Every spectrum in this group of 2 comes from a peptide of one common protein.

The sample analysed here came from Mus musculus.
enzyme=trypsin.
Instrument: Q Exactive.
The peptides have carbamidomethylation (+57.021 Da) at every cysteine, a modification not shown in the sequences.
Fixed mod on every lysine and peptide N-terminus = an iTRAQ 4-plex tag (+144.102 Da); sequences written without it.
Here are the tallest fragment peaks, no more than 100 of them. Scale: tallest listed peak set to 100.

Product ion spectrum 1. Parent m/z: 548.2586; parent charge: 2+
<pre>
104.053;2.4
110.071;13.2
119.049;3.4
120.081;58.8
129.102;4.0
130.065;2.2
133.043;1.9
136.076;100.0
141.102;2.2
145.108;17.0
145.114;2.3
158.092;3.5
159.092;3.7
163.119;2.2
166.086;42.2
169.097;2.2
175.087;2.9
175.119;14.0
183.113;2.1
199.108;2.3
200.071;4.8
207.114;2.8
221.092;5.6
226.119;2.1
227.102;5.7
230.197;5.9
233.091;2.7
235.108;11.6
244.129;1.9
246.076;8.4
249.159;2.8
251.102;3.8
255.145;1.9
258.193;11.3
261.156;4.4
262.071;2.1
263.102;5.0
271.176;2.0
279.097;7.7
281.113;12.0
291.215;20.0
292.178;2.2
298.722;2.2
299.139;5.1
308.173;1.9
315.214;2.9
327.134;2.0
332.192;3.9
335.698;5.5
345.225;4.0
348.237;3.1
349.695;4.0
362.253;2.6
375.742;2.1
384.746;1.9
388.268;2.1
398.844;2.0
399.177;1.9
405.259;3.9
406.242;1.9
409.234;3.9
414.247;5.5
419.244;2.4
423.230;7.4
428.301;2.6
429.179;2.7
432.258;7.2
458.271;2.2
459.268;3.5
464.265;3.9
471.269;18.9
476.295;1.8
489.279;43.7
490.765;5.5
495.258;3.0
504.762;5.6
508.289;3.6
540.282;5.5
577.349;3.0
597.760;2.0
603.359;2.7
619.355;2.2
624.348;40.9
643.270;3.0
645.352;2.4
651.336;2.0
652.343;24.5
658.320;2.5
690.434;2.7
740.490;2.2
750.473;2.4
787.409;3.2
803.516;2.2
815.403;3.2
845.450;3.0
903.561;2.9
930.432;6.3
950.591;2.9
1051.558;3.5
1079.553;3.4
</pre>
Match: LSSGYYDF
Probability correct: 0.99
Interpreted peaks:
immonium F 120.081
immonium Y 136.076
tag ion 145.108
y1 166.086
internal-GY 221.092
a1 230.197
internal-YD-CO 251.102
b1 258.193
y2-H2O 263.102
internal-YD 279.097
y2 281.113
internal-YY-CO 299.139
internal-YY 327.134
b2 345.225
b3-H2O 414.247
b3 432.258
b4-H2O 471.269
b4 489.279
a5 624.348
b5 652.343
a6 787.409
b6 815.403
b7 930.432

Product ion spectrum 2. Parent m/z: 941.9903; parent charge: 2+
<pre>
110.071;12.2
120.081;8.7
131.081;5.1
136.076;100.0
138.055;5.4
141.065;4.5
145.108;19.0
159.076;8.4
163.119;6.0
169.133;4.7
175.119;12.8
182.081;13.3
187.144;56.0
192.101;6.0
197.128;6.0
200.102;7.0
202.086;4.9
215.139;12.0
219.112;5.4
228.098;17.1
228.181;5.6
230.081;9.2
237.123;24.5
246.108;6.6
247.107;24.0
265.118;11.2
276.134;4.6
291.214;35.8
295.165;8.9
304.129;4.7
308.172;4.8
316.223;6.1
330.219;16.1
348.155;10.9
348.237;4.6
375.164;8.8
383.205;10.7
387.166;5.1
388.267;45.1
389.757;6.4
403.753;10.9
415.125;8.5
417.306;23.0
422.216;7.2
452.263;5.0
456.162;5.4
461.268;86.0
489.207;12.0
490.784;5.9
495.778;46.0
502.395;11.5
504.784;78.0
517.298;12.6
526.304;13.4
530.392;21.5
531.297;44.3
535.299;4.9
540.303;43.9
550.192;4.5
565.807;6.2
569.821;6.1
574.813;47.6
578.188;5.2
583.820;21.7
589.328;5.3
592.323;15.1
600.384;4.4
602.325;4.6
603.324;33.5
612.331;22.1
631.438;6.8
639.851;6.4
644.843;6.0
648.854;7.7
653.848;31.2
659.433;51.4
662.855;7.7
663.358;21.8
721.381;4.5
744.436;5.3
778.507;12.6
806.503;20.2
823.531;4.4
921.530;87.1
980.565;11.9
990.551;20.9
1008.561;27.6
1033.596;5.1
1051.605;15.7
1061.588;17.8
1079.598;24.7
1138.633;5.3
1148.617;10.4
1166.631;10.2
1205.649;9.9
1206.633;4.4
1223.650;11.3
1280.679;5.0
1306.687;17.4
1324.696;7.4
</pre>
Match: KIEFDSASGTYTLY
Probability correct: 0.99
Interpreted peaks:
immonium F 120.081
internal-SA-CO 131.081
immonium Y 136.076
internal-SA-H2O 141.065
tag ion 145.108
internal-SA 159.076
y1 182.081
internal-TL-CO 187.144
internal-TL-H2O 197.128
internal-TL 215.139
internal-SAS-H2O 228.098
internal-TY-CO 237.123
internal-SAS 246.108
internal-TY-H2O 247.107
internal-TY 265.118
y2 295.165
b1 417.306
a2 502.395
b2 530.392
b7-H2O++ 531.297
b7++ 540.303
b8-H2O++ 574.813
b8++ 583.820
b9-H2O++ 603.324
b9++ 612.331
a3 631.438
b10-H2O++ 653.848
b3 659.433
b10++ 662.855
a4 778.507
b4 806.503
b5 921.530
a6 980.565
b6-H2O 990.551
b6 1008.561
a7 1051.605
b7-H2O 1061.588
b7 1079.598
a8 1138.633
b8-H2O 1148.617
b8 1166.631
b9-H2O 1205.649
b9-NH3 1206.633
b9 1223.650
b10-H2O 1306.687
b10 1324.696

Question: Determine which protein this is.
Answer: Dolichyl-diphosphooligosaccharide--protein glycosyltransferase subunit 2 (Rpn2, Q9DBG6).

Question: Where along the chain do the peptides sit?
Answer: LSSGYYDF (341-348), KIEFDSASGTYTLY (469-482).

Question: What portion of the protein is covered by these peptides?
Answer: In residues: 22 of 631, or 3%.